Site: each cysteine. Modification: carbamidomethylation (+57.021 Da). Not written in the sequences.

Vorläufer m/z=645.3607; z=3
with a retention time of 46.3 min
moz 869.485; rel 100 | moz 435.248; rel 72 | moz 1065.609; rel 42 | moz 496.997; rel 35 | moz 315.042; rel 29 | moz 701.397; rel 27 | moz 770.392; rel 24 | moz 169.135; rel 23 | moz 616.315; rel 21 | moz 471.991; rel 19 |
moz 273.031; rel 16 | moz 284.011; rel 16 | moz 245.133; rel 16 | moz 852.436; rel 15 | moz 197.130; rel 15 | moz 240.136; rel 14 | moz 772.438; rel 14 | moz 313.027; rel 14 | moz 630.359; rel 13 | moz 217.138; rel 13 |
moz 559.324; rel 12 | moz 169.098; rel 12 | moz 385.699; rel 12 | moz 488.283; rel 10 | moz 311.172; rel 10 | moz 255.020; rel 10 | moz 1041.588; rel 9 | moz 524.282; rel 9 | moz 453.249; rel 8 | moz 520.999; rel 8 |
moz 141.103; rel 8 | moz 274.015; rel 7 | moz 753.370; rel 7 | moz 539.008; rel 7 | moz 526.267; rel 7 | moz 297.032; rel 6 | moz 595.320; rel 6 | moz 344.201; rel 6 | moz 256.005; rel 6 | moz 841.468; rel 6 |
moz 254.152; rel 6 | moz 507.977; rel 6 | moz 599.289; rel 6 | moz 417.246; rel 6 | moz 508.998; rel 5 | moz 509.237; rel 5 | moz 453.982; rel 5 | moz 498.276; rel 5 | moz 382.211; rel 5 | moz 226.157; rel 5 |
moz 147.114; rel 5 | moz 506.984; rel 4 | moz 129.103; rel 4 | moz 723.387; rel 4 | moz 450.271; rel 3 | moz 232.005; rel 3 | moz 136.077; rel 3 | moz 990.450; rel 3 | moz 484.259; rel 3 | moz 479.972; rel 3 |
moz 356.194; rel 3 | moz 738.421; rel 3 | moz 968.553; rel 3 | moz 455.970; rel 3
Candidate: MLVTGNPGVPVPAAAAAAAQK
Certainty: 99%
Mods: none
Protein match: Muscleblind-like protein 1 (MBNL1, Q9NR56)
Protein positions: 155-175
Measured neutral mass: 1933.060 Da
Stretches of unproven order: M1-L2, T4-N6, P7-G8, A18-Q20
Marked peaks: y1 147.114; y4 417.246; y5 488.283; y6 559.324; y7 630.359; y8 701.397; y9 772.438; y10 869.485; y10^2+ 435.248; y11 968.553; y12 1065.609; b2 245.133; b3 344.201; b6 616.315; b8 770.392; y1-18 129.103; b5-18 484.259; b6-17 599.289; b8-17 753.370; b9-17 852.436; a2 217.138; int. PA-28 141.103; int. PA 169.098; int. VP-28 169.135; int. VP 197.130; int. PAA 240.136; int. PGV 254.152; int. PAAA 311.172; int. PAAAA 382.211; int. PGVPV 450.271; int. PAAAAA 453.249

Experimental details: Source organism: Homo sapiens. Fragmentation | HCD.